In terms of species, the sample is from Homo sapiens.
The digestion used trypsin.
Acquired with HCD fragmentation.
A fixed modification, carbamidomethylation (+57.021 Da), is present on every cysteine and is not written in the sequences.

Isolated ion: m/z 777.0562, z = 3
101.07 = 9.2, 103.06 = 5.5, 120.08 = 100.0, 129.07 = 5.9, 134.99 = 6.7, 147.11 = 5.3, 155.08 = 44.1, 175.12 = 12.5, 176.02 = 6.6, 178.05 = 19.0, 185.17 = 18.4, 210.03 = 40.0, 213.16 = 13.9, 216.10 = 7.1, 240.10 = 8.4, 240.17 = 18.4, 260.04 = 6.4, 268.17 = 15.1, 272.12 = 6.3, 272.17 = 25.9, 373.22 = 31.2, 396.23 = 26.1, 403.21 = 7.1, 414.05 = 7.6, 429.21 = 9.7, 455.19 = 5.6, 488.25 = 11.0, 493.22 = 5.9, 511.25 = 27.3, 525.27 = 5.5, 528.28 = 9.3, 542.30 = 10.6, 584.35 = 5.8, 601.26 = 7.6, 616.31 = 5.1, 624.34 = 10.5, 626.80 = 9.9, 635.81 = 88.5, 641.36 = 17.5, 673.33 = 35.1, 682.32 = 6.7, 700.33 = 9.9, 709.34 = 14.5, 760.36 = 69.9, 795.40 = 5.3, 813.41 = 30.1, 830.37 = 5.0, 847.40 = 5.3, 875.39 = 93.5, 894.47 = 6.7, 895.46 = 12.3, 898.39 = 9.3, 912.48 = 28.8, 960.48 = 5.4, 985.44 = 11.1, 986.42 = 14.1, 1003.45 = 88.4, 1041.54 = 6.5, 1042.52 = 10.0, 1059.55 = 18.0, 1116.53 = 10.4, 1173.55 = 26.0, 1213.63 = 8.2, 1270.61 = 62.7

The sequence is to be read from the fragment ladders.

At charge 3+, a precursor m/z of 777.0562 gives a neutral mass of 2328.147 Da.

y series read C-terminus first; origin at water plus a proton (19.018):
y1 175.12: +156.10 = R
y2 272.17: +97.05 = P
y3 373.22: +101.05 = T
y4 488.25: +115.03 = D
y5 616.31: +128.06 = Q
y6 673.33: +57.02 = G
y7 760.36: +87.03 = S
y8 875.39: +115.03 = D
y9 1003.45: +128.06 = Q
y10 1116.53: +113.08 = L/I
y11 1173.55: +57.02 = G
y12 1270.61: +97.06 = P
Step from the final y ion to the whole peptide (MH+): 1058.54 = unidentified residues

Stepping through the b ions from the N-terminus, beginning from a proton (1.007):
b2 213.16: +212.15 = maybe L/I + V; order not shown
b? 542.30: +329.14 = unidentified residues
b? 641.36: +99.06 = V
b? 813.41: +172.05 = maybe D + G; order not shown
b? 912.48: +99.07 = V
b? 1059.55: +147.07 = F
b? 1213.63: +154.08 = maybe G + P; order not shown

Combined: <gap 212.15><gap 329.14>V<gap 172.05>VFPGLQDSGQDTPR. These steps give only the mass of each gap. Read L as L or I.

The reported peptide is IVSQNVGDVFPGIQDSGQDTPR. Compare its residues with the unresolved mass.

212.15: IV, 212.152 by calculation
329.14: SQN, 329.134 by calculation
172.05: GD, 172.048 by calculation
Calculated mass 2328.135 Da; observed 2328.147 Da.

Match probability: 99%
Explained peaks: {"120.08": "F immonium", "875.39": "y8", "635.81": "y12^2", "1003.45": "y9", "760.36": "y7", "1270.61": "y12", "155.08": "int. PG", "673.33": "y6", "373.22": "y3", "813.41": "b8", "912.48": "b9", "511.25": "int. PGIQD", "396.23": "int. PGIQ", "1173.55": "y11", "272.17": "y2", "185.17": "a2", "1059.55": "b10", "641.36": "b6", "268.17": "int. PGI", "709.34": "y13^2", "986.42": "y9-17", "213.16": "b2", "175.12": "y1", "895.46": "b9-17", "985.44": "y9-18", "488.25": "y4", "542.30": "b5", "624.34": "b6-17", "1116.53": "y10", "1042.52": "b10-17", "626.80": "y12-18^2", "429.21": "int. VSQN", "101.07": "Q immonium", "1213.63": "b12", "216.10": "int. SQ", "894.47": "b9-18", "1041.54": "b10-18", "272.12": "int. VGD", "493.22": "y9-18^2", "525.27": "b5-17", "795.40": "b8-18", "616.31": "y5"}